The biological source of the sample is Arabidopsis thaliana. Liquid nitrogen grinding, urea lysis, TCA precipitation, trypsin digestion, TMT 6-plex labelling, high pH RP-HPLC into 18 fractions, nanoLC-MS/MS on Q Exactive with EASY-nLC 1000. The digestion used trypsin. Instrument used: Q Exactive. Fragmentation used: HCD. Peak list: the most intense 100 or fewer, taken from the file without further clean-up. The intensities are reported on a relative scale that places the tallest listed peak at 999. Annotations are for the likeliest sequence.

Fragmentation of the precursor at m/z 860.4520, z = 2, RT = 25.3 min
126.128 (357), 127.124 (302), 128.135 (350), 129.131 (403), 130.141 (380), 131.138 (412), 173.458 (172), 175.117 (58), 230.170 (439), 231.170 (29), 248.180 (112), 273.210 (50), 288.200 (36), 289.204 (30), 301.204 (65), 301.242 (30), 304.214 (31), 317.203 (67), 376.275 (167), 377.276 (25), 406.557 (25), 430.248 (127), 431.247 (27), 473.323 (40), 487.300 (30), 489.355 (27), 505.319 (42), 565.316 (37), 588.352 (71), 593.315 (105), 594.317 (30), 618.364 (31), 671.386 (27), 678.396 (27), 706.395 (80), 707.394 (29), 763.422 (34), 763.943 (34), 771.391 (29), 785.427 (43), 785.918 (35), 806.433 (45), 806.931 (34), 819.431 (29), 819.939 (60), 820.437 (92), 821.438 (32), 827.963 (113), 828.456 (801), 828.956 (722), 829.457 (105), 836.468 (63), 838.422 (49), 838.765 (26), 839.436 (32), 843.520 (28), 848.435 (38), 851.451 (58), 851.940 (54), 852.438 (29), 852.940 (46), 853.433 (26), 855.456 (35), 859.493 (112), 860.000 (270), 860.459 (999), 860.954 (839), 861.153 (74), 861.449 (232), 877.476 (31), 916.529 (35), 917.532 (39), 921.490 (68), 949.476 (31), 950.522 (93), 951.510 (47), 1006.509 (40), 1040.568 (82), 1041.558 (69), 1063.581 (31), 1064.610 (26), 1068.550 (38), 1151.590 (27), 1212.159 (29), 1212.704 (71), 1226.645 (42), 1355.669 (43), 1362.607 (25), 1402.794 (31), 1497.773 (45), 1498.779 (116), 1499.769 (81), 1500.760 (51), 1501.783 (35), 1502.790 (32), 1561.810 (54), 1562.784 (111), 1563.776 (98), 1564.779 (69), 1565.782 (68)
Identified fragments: reporter ion (126.13) | reporter ion (127.12) | reporter ion (128.14) | reporter ion (129.13) | reporter ion (130.14) | reporter ion (131.14) | tag ion (230.17) | a(1) (273.21) | b(1) (301.20) | y(1) (376.28) | y(1) isotope (377.28) | b(2) (430.25) | y(2)-H2O (487.30) | y(2) (505.32) | a(3) (565.32) | y(3)-CH4SO (588.35) | b(3) (593.32) | b(3) isotope (594.32) | a(4) (678.40) | b(4) (706.40) | b(4) isotope (707.39) | b(5) (820.44) | b(5) isotope (821.44) | p-CH4SO^2+ (828.46) | p-CH4SO^2+ isotope (828.96) | p-CH4SO^2+ 2nd isotope (829.46) | y(5)-CH4SO (836.47) | p-H2O^2+ (851.45) | p-NH3^2+ (851.94) | p-NH3^2+ isotope (852.44) | p-NH3^2+ 2nd isotope (852.94) | p^2+ (860.46) | p^2+ isotope (860.95) | p^2+ 2nd isotope (861.45) | b(6) (921.49) | b(7) (1068.55) | b(8)-CH4SO (1151.59)
ID: (tmt)-AEYINTFM(ox)EK(tmt) (near certain, 99%)
Elemental formula: C72[13C]8H124N14[15N]2O23S
Precursor error: -3.5 ppm
Intensity explained: 69%
Backbone bonds with an ion: 9 of 9
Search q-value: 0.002